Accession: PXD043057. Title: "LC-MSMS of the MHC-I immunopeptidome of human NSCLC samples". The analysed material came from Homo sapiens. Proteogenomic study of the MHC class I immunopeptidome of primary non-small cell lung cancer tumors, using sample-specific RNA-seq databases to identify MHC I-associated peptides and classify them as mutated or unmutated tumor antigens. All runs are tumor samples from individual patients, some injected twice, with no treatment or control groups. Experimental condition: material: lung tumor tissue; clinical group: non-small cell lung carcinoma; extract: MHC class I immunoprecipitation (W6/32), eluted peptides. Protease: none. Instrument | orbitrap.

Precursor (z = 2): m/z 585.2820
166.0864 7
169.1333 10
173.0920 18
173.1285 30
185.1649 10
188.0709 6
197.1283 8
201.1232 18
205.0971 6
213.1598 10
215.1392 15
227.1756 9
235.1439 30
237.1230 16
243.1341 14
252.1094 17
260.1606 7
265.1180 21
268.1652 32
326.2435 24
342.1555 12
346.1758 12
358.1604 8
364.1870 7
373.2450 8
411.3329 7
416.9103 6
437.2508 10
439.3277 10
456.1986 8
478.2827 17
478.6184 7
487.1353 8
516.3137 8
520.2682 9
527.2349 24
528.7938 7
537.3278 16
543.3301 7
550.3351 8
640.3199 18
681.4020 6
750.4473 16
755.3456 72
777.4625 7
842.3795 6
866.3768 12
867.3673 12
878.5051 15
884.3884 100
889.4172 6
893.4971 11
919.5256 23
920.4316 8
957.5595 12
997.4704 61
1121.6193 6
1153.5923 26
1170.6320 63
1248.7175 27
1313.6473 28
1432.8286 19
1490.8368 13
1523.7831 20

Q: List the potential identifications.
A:
- ATIEDIANHW - secure, 99%

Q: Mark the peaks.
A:
| m/z | ion |
|---|---|
| 173.0920 | b2 |
| 205.0971 | y1 |
| 268.1652 | b3-H2O |
| 342.1555 | y2 |
| 358.1604 | int(IED) |
| 456.1986 | y3 |
| 527.2349 | y4 |
| 640.3199 | y5 |
| 755.3456 | y6 |
| 866.3768 | y7-H2O |
| 867.3673 | y7-NH3 |
| 884.3884 | y7 |
| 997.4704 | y8 |

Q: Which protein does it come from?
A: NUAK family SNF1-like kinase 1 (NUAK1, O60285), residues 295 to 304.

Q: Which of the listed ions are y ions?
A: y1, y2, y3, y4, y5, y6, y7 and y8.

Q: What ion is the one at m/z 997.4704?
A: The signal at m/z 997.4704 corresponds to y8, namely the last 8 residues (IEDIANHW), charge 1+.

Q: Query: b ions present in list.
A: b2.